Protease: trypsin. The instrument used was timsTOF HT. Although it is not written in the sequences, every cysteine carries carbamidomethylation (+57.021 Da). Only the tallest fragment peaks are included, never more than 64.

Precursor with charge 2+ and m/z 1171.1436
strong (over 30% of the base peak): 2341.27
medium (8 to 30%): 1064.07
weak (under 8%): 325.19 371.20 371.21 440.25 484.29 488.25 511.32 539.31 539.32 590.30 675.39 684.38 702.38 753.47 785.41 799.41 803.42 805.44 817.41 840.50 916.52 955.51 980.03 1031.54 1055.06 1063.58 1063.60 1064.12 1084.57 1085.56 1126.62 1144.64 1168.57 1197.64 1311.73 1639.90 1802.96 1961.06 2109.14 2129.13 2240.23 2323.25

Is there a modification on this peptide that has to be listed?
Yes, it bears deamidation on N10 and deamidation on N14.

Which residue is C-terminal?
Lysine, K.

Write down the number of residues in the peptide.
A total of 22 residues.

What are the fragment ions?
parent	2341.27
y20++	1064.07
y8	840.50
y11	1197.64
y20-H2O	2109.14
y4	484.29
y10	1084.57
y21	2240.23
b6	539.31
b10	1031.54
y9	955.51
y18++	980.03
y16	1802.96
a6	511.32
y3	371.20
int(PAGVY)	488.25
y15	1639.90
b7	702.38
y7	753.47
b11	1144.64
b7-H2O	684.38
b11-H2O	1126.62
b8-H2O	785.41
b5	440.25
b9	916.52
y20-H2O++	1055.06
b8	803.42

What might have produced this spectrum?
#1 TLPAGVYTLN[Deamidated]LLEN[Deamidated]SGVIISHK (98%)

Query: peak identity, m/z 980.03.
m/z 980.03 corresponds to y18++, i.e. the last 18 residues (GVYTLNLLENSGVIISHK), charge 2+.

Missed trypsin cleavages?
No missed sites.

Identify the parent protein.
T9SS C-terminal target domain-containing protein (D1631_17970, A0A3M7TKW2), residues 430 to 451.